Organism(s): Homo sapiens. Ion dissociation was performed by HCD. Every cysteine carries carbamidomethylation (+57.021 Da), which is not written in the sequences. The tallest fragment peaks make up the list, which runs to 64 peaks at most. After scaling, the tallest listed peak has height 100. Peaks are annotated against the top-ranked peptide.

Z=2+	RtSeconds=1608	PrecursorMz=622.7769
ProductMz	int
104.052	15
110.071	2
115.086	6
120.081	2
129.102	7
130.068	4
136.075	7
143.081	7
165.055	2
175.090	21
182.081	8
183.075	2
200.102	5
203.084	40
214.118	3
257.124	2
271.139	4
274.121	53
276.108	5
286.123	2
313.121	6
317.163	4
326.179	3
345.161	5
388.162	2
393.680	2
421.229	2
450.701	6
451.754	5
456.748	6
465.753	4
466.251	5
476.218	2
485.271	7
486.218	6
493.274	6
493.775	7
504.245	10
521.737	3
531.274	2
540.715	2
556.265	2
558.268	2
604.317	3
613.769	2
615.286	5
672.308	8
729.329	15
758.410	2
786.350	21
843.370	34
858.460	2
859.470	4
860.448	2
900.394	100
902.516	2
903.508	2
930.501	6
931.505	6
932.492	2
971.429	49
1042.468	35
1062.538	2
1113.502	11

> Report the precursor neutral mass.
With 1.00728 as the proton mass, (m/z − 1.00728) × 2 = 1243.539 Da.

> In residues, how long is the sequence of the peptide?
Number of residues: 14.

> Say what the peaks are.
182.081 y1
558.268 y4
615.286 y5
672.308 y6
729.329 y7
786.350 y8
393.680 y8^2+
843.370 y9
971.429 y11
486.218 y11^2+
1042.468 y12
521.737 y12^2+
1113.502 y13
203.084 b2
274.121 b3
345.161 b4
175.090 a2
317.163 a4
613.769 p-H2O^2+
115.086 internal AA-CO
143.081 internal AA
200.102 internal AAG
214.118 internal AAA
257.124 internal AAGG
271.139 internal AAAG
104.052 M immonium
136.075 Y immonium

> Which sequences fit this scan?
* MAAAGGGGGGGRYY	firm

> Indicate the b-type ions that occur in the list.
b2, b3 and b4.

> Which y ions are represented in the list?
y1, y4, y5, y6, y7, y8, y9, y11, y12 and y13.